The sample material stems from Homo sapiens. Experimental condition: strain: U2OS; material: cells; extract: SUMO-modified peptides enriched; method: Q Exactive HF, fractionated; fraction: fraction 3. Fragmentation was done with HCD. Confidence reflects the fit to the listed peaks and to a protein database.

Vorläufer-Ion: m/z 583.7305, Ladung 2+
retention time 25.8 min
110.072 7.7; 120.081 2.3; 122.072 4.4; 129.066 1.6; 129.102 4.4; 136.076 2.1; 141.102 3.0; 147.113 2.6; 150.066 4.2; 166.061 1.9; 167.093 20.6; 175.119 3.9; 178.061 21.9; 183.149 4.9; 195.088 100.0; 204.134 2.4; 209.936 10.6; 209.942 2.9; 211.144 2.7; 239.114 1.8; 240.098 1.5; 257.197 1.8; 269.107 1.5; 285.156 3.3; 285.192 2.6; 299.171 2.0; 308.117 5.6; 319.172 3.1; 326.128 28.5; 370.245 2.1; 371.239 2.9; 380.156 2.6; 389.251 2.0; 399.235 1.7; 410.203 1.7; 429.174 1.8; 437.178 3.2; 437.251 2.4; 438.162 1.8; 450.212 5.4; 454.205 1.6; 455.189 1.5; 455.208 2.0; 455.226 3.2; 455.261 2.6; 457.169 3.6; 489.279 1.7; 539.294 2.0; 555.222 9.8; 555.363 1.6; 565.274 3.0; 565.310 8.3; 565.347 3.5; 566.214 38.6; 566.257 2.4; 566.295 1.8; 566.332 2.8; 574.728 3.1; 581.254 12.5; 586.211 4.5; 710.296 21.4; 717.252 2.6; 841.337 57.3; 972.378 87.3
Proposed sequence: GHMMEMMGSR
Posterior probability: 0.99
Mods: none; Calculated mass: 1165.4501 Da; Explained intensity: 68%; Protein match: Cyclic AMP-responsive element-binding protein 5 (CREB5, Q02930); Location: 256-265
Marked peaks: 110.072 [imm. H] | 167.093 [a2+] | 175.119 [y1+] | 195.088 [b2+] | 269.107 [internal-HM] | 308.117 [b3-H2O+] | 319.172 [y3+] | 326.128 [b3+] | 429.174 [a4+] | 450.212 [y4+] | 457.169 [b4+] | 555.222 [y9++] | 574.728 [parent-H2O++] | 581.254 [y5+] | 586.211 [b5+] | 710.296 [y6+] | 717.252 [b6+] | 841.337 [y7+] | 972.378 [y8+]